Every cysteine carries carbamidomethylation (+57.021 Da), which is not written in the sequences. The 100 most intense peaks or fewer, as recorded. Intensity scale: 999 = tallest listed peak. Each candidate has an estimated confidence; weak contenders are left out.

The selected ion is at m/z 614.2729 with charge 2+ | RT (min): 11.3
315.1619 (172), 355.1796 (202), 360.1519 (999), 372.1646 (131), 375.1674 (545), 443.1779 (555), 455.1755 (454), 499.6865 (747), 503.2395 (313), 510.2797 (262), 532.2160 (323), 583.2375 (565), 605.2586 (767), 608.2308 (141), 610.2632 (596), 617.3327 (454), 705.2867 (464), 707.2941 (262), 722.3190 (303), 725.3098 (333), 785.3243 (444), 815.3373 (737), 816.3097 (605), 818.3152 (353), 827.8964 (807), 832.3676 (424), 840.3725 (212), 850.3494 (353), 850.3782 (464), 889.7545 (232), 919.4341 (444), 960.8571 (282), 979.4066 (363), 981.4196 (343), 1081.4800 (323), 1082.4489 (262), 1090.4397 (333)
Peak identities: y6+ = 722.32, y7+ = 850.38, y8+ = 979.41, b6+ = 707.29, y3-NH3+ = 375.17, y6-NH3+ = 705.29, y7-H2O+ = 832.37, y9-NH3++ = 532.22, b3-H2O+ = 360.15, b7-H2O+ = 818.32, precursor-H2O++ = 605.26
Call: FTEQNSENMK (confidence 90%)
Mods: none
Calculated mass: 1226.5238 Da
Precursor error: +6.1 ppm
Explained intensity: 34%
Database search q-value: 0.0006
Measured neutral mass: 1226.531 Da

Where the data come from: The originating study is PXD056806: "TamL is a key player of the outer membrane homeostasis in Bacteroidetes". Taxonomy: Flavobacterium johnsoniae. Protease: trypsin. The mass spectrometer was timsTOF Pro.